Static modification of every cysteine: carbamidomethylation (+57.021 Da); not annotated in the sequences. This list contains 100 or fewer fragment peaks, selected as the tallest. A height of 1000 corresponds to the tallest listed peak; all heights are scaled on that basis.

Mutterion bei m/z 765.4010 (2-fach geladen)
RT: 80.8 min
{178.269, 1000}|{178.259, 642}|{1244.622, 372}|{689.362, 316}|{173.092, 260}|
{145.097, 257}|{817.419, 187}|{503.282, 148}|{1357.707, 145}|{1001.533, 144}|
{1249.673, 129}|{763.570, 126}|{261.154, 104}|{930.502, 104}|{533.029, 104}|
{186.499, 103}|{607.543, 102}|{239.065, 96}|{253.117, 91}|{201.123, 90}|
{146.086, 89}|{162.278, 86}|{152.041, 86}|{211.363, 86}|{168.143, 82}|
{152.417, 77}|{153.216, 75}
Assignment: TAIDQALQWLENK - confident
PTMs: none | Elemental formula: C68H108N18O22 | Theoretical neutral mass: 1528.7886 Da | Bond coverage: 8 of 12 | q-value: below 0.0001 | Order not shown by the fragments: T1-A2, D4-Q5, L10-E11, N12-K13
What each peak is:
y10 1244.622
y5 689.362
b2 173.092
a2 145.097
y6 817.419
y4 503.282
y11 1357.707
y8 1001.533
y2 261.154
y7 930.502

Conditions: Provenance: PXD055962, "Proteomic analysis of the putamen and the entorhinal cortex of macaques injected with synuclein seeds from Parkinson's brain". Sample details: organism: Papio (baboon). Protease for the digest: trypsin. Spectra were recorded on Orbitrap Fusion Lumos using HCD fragmentation.